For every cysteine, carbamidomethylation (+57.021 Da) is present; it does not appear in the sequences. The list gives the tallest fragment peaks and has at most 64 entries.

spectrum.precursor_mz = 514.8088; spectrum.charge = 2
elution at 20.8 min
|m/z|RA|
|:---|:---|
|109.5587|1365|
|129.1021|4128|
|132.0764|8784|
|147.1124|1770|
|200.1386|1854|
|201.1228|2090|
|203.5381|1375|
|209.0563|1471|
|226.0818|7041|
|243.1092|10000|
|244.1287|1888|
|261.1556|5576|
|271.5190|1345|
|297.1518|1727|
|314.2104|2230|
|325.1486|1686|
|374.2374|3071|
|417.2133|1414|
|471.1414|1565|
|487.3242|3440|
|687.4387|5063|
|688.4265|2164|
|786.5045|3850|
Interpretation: NQVSILLNK (0.99)
Mods: none | Calculated monoisotopic mass: 1027.6026 Da | Mass error: +0.4 ppm | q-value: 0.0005 | Source protein: Glycerol-3-phosphate dehydrogenase [NAD(+)] (H312_01191, A0A059F2H4) | Precursor neutral mass: 1027.603 Da | Order not fixed by the main ion series: N1-Q2, S4-I5
Annotated peaks: [(129.1021, "y1-H2O"), (147.1124, "y1"), (201.1228, "SI internal"), (226.0818, "b2-NH3"), (243.1092, "b2"), (244.1287, "y2-NH3"), (261.1556, "y2"), (325.1486, "b3-NH3"), (374.2374, "y3"), (487.3242, "y4"), (687.4387, "y6"), (786.5045, "y7")]

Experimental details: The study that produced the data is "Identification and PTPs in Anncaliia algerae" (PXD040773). Sample species: Anncaliia algerae. The study sought new polar tube proteins of the microsporidian Anncaliia algerae. Polar tubes were purified from germinated spores, and their proteins were extracted in three ways (total extract, SDS extract, and sequential SDS then DTT extract) and identified by LC-MS/MS. Spores germinated 2 h at 20 °C; polar tubes sonicated and purified by centrifugation; proteins extracted (total SDS/DTT, SDS, or sequential SDS then DTT), trypsin digested; nano-LC C18, Q Exactive HF-X, data-dependent acquisition, Mascot search. The sample: material: purified polar tubes from germinated spores; extract: sequential extract: 2.5% SDS, then 2.5% SDS with 100 mM DTT. Proteins were proteolysed with trypsin. Fragmented using HCD.